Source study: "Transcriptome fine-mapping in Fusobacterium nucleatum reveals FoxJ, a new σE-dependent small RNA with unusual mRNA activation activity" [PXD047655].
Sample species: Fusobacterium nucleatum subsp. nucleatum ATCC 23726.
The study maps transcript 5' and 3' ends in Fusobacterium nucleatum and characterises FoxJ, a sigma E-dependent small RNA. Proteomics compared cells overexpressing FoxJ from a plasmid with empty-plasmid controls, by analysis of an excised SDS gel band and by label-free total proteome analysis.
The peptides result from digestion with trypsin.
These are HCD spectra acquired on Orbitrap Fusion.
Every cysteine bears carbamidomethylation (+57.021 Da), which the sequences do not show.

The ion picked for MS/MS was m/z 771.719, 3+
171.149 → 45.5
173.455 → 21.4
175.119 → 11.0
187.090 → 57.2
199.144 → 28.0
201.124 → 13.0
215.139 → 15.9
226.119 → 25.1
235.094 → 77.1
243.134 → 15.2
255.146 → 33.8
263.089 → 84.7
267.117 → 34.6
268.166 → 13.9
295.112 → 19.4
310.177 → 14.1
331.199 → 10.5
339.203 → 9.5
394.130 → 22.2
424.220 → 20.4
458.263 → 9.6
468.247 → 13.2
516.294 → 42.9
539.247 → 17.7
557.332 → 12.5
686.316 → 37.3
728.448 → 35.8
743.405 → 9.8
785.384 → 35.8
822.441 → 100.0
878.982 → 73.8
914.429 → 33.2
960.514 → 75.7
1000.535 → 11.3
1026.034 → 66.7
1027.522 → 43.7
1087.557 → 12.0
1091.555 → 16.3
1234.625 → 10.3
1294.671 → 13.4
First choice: MMMYLTGMQNIRDVIPFPR (prob. 99%)
Modified residues: none
Matched intensity: 58%
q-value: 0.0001
Taxon: Fusobacterium nucleatum
Neutral mass: 2312.135 Da
Residues whose order the peaks leave open: T6-G7, M8-D13, V14-I15, P16-P18
Matched peaks: [(175.119, "y1+"), (516.294, "y4+"), (728.448, "y6+"), (743.405, "y12++"), (822.441, "y14++"), (878.982, "y15++"), (960.514, "y16++"), (1026.034, "y17++"), (1091.555, "y18++"), (263.089, "b2+"), (394.130, "b3+"), (255.146, "y2-NH3+"), (235.094, "a2+"), (215.139, "internal-LT"), (267.117, "internal-MY-CO"), (295.112, "internal-MY")]